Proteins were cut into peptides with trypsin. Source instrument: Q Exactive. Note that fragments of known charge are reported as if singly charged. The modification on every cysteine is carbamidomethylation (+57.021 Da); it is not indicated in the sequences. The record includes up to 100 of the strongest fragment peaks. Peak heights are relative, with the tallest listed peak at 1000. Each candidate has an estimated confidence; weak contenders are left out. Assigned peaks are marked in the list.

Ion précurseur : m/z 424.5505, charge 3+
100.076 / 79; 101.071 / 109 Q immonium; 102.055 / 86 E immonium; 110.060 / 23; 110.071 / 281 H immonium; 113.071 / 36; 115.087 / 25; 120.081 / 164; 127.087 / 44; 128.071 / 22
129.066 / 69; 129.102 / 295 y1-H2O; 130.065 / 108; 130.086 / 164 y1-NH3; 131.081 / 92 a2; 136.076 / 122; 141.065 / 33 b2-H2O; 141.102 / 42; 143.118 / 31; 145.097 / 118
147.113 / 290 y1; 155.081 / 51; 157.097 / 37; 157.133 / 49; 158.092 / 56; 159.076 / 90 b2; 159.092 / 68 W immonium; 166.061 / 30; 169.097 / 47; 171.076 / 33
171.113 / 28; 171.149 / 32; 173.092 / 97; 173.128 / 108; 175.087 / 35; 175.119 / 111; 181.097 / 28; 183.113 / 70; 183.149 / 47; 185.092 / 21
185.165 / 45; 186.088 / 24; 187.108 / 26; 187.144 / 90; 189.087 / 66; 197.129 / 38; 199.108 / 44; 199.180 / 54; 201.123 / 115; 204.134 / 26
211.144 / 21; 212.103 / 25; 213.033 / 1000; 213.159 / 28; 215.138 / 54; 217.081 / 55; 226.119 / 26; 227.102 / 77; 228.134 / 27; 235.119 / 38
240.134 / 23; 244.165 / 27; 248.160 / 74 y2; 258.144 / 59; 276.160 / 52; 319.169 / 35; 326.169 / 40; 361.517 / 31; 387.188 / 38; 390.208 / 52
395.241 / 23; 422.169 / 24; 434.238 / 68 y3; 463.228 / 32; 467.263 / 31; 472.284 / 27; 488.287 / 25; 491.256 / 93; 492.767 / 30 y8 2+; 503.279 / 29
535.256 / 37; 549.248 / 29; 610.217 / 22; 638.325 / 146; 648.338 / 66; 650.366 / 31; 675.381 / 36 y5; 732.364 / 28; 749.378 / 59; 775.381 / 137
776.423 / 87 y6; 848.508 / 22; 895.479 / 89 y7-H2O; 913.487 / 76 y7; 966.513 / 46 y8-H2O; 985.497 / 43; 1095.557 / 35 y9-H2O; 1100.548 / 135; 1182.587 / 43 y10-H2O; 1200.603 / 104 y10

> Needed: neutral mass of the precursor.
M = (m/z − 1.00728) × 3 = 1270.630 Da.

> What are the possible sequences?
  ASEAHTLQWTK (near certain, 99%)

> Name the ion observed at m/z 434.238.
Peak m/z 434.238 -> y3: the last 3 residues (WTK), charge 1+.

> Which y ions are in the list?
y1, y2, y3, y5, y6, y7, y8 and y10.